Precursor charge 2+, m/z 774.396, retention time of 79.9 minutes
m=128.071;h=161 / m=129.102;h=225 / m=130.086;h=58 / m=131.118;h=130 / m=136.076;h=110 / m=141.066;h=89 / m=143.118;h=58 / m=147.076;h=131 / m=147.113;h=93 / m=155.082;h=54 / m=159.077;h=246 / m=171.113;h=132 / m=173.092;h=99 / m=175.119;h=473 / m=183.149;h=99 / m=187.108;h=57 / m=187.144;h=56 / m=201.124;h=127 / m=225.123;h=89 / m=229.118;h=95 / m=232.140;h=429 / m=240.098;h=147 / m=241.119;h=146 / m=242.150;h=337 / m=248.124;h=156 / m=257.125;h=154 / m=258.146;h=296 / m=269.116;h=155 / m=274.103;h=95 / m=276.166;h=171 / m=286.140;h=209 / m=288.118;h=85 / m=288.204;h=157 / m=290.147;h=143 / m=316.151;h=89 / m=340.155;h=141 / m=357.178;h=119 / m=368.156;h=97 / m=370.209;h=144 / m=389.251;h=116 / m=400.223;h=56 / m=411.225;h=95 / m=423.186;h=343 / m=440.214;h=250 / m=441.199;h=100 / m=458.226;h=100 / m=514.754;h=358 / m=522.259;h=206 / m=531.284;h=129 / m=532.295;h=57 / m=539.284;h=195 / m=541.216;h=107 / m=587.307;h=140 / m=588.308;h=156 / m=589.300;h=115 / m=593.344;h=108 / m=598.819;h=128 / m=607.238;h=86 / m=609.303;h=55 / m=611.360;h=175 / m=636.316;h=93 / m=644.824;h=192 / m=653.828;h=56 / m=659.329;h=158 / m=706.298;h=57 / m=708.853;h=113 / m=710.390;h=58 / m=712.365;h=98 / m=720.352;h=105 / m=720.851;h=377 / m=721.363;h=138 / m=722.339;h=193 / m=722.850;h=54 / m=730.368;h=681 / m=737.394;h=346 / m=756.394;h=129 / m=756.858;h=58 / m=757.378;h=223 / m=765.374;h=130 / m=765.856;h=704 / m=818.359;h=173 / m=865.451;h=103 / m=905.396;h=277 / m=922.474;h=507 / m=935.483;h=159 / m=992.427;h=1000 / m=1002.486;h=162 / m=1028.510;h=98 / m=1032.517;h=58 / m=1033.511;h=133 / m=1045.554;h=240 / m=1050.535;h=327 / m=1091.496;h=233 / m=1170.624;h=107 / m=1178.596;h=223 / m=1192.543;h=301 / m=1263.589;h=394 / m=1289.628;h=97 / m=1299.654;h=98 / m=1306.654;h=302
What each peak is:
175.12: y1
225.12: b2-NH3
242.15: b2
276.17: y2
370.21: b3
389.25: y3
593.34: y5
609.30: b5-NH3
644.82: y12-H2O(2+)
653.83: y12(2+)
708.85: y13-H2O(2+)
737.39: y7
865.45: y8
922.47: y9
1032.52: y10-H2O
1033.51: y10-NH3
1050.54: y10
1178.60: y11
1289.63: y12-NH3
1306.65: y12
Likeliest peptide: IQQQQGQGSGFITR
Confidence: 90%
PTMs: none; Elemental formula: C65H106N22O22; Matched intensity: 22%; Observed mass: 1546.777 Da

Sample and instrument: Digestion protease: trypsin. Mass spectrometer: Q Exactive. Fragmentation method: HCD.